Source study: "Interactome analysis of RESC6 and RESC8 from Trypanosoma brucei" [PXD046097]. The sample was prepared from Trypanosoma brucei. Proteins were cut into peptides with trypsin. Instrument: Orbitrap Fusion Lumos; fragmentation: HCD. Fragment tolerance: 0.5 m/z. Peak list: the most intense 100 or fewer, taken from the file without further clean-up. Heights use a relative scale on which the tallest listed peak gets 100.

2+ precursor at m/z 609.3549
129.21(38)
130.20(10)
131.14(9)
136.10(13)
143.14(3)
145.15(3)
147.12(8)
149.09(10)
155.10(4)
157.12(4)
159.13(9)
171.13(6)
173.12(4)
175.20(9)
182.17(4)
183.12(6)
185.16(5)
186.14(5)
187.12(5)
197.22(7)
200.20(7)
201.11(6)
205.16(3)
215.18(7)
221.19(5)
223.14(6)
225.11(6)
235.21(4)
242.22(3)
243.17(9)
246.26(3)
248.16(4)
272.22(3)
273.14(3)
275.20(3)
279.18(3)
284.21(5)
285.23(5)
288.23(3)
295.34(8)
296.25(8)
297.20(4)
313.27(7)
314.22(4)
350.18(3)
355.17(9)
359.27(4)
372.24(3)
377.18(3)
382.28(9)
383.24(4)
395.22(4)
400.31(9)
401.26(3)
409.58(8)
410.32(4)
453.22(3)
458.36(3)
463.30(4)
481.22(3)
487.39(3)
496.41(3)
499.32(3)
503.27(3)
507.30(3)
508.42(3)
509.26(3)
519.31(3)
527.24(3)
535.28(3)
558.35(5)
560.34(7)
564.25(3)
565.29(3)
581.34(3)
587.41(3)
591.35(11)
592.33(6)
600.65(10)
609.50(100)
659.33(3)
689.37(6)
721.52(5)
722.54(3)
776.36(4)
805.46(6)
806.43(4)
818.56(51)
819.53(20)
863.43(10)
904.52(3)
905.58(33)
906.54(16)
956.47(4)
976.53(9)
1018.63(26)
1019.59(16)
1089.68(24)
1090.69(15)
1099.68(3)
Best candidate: KALSPYAQALR [0.99]
Theoretical neutral mass: 1216.6928 Da | Bonds covered: 10 of 10 | Protein match: PROP1-like PPR domain-containing protein (TB927.1.2990, Q4GYS4) | Protein positions: 10-20 | Precursor neutral mass: 1216.695 Da | Termini: one end was not made by the enzyme | Residues whose order the peaks leave open: none
Peak annotations:
mz,ion
136.10,Imm-Y
157.12,y1-H2O
175.20,y1
182.17,b2-H2O
183.12,b2-NH3
200.20,b2
285.23,a3
288.23,y2
295.34,b3-H2O
296.25,b3-NH3
313.27,b3
359.27,y3
372.24,a4
382.28,b4-H2O
400.31,b4
401.26,b4 M+1
487.39,y4
558.35,y5
600.65,precursor-H2O++
721.52,y6
818.56,y7
819.53,y7 M+1
905.58,y8
906.54,y8 M+1
1018.63,y9
1019.59,y9 M+1
1089.68,y10
1090.69,y10 M+1